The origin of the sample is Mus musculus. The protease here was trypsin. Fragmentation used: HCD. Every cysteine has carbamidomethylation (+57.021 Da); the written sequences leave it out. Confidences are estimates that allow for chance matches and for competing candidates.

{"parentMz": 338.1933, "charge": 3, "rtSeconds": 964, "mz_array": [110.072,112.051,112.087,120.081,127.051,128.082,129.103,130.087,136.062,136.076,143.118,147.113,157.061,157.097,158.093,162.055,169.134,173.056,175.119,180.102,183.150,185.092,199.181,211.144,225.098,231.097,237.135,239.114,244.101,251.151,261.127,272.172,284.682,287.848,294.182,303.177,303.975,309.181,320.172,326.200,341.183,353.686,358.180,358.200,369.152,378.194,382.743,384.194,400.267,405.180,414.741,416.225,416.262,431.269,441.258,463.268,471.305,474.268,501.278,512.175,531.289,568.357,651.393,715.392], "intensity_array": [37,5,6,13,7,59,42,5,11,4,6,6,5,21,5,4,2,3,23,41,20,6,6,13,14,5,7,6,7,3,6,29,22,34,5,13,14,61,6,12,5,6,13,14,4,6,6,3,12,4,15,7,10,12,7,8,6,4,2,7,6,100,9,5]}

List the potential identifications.
SPLM[Oxidation]PAKPR (prob. 99%)

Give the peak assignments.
{"112.087": "imm. R-NH3", "157.097": "a2", "158.093": "y1-NH3", "175.119": "y1", "185.092": "b2", "272.172": "y2", "284.682": "y5^2", "309.181": "y8^3", "326.200": "y6-CH4SO^2", "358.180": "int. PLM[Oxidation]", "358.200": "y6^2", "382.743": "y7-CH4SO^2", "400.267": "y3", "414.741": "y7^2", "431.269": "y8-CH4SO^2", "463.268": "y8^2", "471.305": "y4", "568.357": "y5", "651.393": "y6-CH4SO", "715.392": "y6"}